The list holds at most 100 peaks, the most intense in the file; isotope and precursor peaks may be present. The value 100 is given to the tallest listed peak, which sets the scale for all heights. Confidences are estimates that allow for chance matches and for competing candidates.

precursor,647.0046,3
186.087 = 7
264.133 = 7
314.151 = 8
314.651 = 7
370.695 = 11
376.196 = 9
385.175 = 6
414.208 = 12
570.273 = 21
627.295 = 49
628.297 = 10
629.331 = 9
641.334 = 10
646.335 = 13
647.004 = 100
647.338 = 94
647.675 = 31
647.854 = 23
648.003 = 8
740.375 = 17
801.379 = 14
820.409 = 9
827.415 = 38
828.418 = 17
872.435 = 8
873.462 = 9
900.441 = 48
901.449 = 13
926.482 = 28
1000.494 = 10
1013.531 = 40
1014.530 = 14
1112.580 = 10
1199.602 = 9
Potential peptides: {"EAVREDTVLVSIGH[+57.0215]SNR": 0.90}
Modifications: carbamidomethylation on H14
Error: +0.0 ppm
Matched intensity: 84%
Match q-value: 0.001
Protein match: Cysteine desulfurase (ENJ61_02880, A0A7C5L2T9)
Protein's organism: Aquifex aeolicus
Observed mass: 1937.992 Da
Labelled peaks:
376.196  y3
570.273  y4
627.295  y5
314.151  y5^2
740.375  y6
370.695  y6^2
827.415  y7
414.208  y7^2
926.482  y8
801.379  b7
900.441  b8
1013.531  b9
1112.580  b10
1199.602  b11
641.334  parent-NH3^3
647.004  parent^3
628.297  y5+i
647.338  parent^3+i
647.675  parent^3+2i
828.418  y7+i
901.449  b8+i
1014.530  b9+i

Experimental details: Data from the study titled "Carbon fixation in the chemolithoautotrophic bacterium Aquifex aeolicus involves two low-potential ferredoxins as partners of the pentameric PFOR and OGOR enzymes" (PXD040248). Taxon: Aquifex aeolicus. Experimental condition: strain: VF5; material: cells; medium: SME mineral medium with H2/CO2 and thiosulfate; time: late exponential phase; extract: soluble fraction. Enzyme used for proteolysis: trypsin. Run on Q Exactive, fragmented with HCD.